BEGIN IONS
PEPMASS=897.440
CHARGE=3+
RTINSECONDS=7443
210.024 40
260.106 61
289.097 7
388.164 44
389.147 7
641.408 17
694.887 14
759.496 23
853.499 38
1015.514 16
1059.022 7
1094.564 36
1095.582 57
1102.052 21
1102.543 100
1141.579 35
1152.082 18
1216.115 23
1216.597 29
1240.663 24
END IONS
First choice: VC[Carbamidomethyl]QVSSGQETFQVVC[Carbamidomethyl]GAPN[Deamidated]ARPGIK [90%]
PTMs: carbamidomethylation on C2, carbamidomethylation on C15 and deamidation on N19 | Monoisotopic mass: 2689.2952 Da | Backbone bonds with an ion: 9 of 24 | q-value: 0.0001 | Taxon: Pseudomonas putida
Ion assignments: y6+ at 641.408 | y8+ at 853.499 | y11+ at 1141.579 | y12+ at 1240.663 | y19++ at 1015.514 | y20++ at 1059.022 | y21++ at 1102.543 | y22++ at 1152.082 | y23++ at 1216.115 | b2+ at 260.106 | b3+ at 388.164 | int(C[Carbamidomethyl]Q) at 289.097

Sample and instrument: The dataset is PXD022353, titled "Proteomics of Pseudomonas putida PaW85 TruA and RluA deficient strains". This one is from Pseudomonas putida KT2440. Sample details: strain: PaW85 (KT2440 isogenic); material: whole cells; genotype: truA deletion; medium: M9 glucose + casamino acids; time: mid-log phase. The proteins were cleaved with trypsin. Mass spectrometer used: LTQ Orbitrap XL.